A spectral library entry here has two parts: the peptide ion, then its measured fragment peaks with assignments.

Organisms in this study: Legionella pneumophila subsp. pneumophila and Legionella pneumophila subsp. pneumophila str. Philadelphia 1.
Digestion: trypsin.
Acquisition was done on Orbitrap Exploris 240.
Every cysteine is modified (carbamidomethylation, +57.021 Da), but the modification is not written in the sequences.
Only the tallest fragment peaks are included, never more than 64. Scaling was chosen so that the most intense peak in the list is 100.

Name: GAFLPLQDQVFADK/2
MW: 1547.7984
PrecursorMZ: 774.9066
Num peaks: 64
120.08 100 immonium F
120.09 6
129.10 11 y(1)-18
136.08 6
147.11 9 y(1)
159.09 6
173.13 10
175.12 11
183.15 14 internal LP-28
197.13 5
201.12 5
209.14 29
211.14 7 internal LP
228.13 6 internal QV
231.11 12
233.16 6
237.13 31
242.15 6 internal LQ
258.34 4
262.14 5 y(2)
276.13 81 b(3)
276.17 7
339.21 7 internal PLQ
348.17 7
357.18 5 internal LQD
361.22 7
365.69 6
366.18 6
454.23 8 internal PLQD
480.25 9 y(4)
579.31 6 y(5)
580.80 25 y(10)^2
582.29 8 internal PLQDQ
588.35 5
593.31 12
678.36 9
681.36 12 internal PLQDQV
690.33 4 y(6)-17
707.38 7 y(6)
730.38 17
769.04 5
777.43 9
801.40 5
808.89 9
822.40 10 y(7)
828.43 5
865.43 7
876.49 6
915.47 5
924.59 6
933.44 7 y(8)-17
950.46 14 y(8)
973.49 8
990.54 6
1014.49 5
1043.52 7
1047.57 19
1048.55 17
1063.55 7 y(9)
1064.53 4
1084.05 4
1142.55 5
1160.60 77 y(10)
1273.66 4 y(11)
Assignment confidence: 99%

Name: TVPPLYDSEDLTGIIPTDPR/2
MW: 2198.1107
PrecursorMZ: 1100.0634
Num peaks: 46
173.13 6 a(2)
175.12 3 y(1)
201.12 4 b(2)
211.14 1 internal PL
254.16 1 y(2)-18
255.14 1 y(2)-17
272.17 100 y(2)
308.20 5 internal PPL
443.26 1
471.26 3 internal PPLY
568.27 1 y(5)-17
585.30 17 y(5)
586.29 10 internal PPLYD
698.38 5 y(6)
802.36 3
868.49 3 y(8)
917.39 7
951.47 1 y(17)^2
969.53 4 y(9)
991.00 2 y(18)-18^2
1000.00 70 y(18)^2
1030.47 3
1082.62 4 y(10)
1113.52 1
1131.52 3
1188.55 2
1197.65 2 y(11)
1204.57 1
1273.63 1
1301.63 7
1317.65 1
1326.70 1 y(12)
1413.73 4 y(13)
1414.71 15
1528.75 3 y(14)
1630.80 1
1691.82 3 y(15)
1692.80 2
1709.84 1
1727.85 25
1728.82 19
1729.75 3
1804.90 1 y(16)
1805.87 1
1901.94 3 y(17)
1999.00 1 y(18)
Assignment confidence: 99%

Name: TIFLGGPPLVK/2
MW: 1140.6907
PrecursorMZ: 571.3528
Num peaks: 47
120.08 31 immonium F
129.10 2 y(1)-18
130.09 2 y(1)-17
142.12 1
143.12 5 internal LG-28
147.11 4 y(1)
171.11 1 internal LG
187.14 100 a(2)
212.10 2 internal GGP
212.14 2
215.14 50 b(2)
233.16 24 internal IF-28
246.18 2 y(2)
252.13 1 internal GPP
261.16 8 internal IF
308.20 3 internal PPL
309.15 1 internal GGPP
310.21 1 internal PLV
317.18 3
318.18 2 internal FLG
325.22 1
344.20 1 b(3)-18
362.21 13 b(3)
365.22 2 internal GPPL
394.24 2
407.26 2 internal PPLV
422.24 7
456.32 4 y(4)
464.29 2 y(9)^2
472.26 1
493.31 3
521.31 8
535.33 2
553.37 18 y(5)
569.31 1
610.39 10 y(6)
634.39 3
654.40 1
667.41 63 y(7)
682.40 3
724.31 1
746.41 1
780.50 26 y(8)
781.49 11
782.47 1
806.40 1
927.56 40 y(9)
Assignment confidence: 99%